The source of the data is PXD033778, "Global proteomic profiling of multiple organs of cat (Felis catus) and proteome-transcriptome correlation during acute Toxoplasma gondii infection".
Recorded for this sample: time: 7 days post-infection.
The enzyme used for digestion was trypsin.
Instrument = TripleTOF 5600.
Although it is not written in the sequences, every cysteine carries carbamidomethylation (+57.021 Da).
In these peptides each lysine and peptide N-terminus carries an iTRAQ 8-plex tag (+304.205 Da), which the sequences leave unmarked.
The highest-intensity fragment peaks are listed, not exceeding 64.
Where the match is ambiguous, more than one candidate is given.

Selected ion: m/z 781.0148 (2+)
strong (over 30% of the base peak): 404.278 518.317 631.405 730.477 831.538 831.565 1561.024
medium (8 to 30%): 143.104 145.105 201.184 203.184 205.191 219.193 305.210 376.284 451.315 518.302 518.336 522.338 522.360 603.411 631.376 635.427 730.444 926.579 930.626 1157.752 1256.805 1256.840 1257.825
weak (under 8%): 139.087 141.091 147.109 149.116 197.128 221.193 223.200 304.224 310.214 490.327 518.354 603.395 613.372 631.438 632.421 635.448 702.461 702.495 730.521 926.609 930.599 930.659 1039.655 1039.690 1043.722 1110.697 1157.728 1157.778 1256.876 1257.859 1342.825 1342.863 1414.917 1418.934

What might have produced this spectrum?
VNIVPVIAK - very strong

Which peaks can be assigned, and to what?
VP internal (197.128), cleaved tag (305.210), IVP internal (310.214), a1 (376.284), b1 (404.278), y1 (451.315), a2 (490.327), b2 (518.317), y2 (522.360), a3 (603.411), b3 (631.405), y3 (635.448), b4 (730.477), y5 (831.565), b6 (926.609), y6 (930.626), b7 (1039.690), y7 (1043.722), b8 (1110.697), y8 (1157.752), parent (1561.024)